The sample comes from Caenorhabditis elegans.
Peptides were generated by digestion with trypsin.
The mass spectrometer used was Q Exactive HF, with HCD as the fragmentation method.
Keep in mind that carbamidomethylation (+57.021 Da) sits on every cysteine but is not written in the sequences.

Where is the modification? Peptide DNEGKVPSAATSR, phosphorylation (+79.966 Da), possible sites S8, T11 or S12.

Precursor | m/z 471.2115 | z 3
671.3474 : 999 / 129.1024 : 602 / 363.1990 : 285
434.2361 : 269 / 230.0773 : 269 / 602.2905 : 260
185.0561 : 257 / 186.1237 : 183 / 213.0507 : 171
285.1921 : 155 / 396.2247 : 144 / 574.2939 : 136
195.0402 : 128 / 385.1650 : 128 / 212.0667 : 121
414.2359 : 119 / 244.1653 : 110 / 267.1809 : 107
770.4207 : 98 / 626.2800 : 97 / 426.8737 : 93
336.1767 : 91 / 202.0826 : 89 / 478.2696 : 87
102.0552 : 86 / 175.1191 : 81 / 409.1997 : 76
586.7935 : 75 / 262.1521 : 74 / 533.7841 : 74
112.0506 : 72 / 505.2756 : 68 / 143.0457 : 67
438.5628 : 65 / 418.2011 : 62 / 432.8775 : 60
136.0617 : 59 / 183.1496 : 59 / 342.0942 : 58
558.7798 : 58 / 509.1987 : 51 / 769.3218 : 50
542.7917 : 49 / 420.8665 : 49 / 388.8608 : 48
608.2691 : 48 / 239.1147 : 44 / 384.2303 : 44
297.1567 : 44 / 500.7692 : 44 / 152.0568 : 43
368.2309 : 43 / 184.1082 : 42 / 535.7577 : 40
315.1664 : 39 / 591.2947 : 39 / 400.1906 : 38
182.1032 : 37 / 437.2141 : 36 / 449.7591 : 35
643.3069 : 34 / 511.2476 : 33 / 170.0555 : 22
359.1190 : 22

y3 at 363.1990, y4 at 434.2361 and y5 at 505.2756 can be matched with the modification on S8, but not with it on T11. y2 at 262.1521, y3 at 363.1990 and y4 at 434.2361 can be explained by S8 but not by S12. The site is S8, and the peptide is written DNEGKVPS[Phospho]AATSR.

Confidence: firm
Fragment annotation:
Imm-E	102.0552
y1	175.1191
y3^2+	182.1032
internal GK	186.1237
a2	202.0826
b2-H2O	212.0667
b2-NH3	213.0507
b2	230.0773
y2	262.1521
internal GKV	285.1921
internal EGK-H2O	297.1567
internal EGK	315.1664
y7-H3PO4^2+	336.1767
b3-NH3	342.0942
b3	359.1190
y3	363.1990
y7^2+	385.1650
internal EGKV	414.2359
y4	434.2361
y9-H3PO4^2+	449.7591
y10-H3PO4^2+	478.2696
y5	505.2756
y11-H3PO4^2+	542.7917
y6-H3PO4	574.2939
b6-NH3	626.2800
b6	643.3069
y7-H3PO4	671.3474
y7	769.3218
y8-H3PO4	770.4207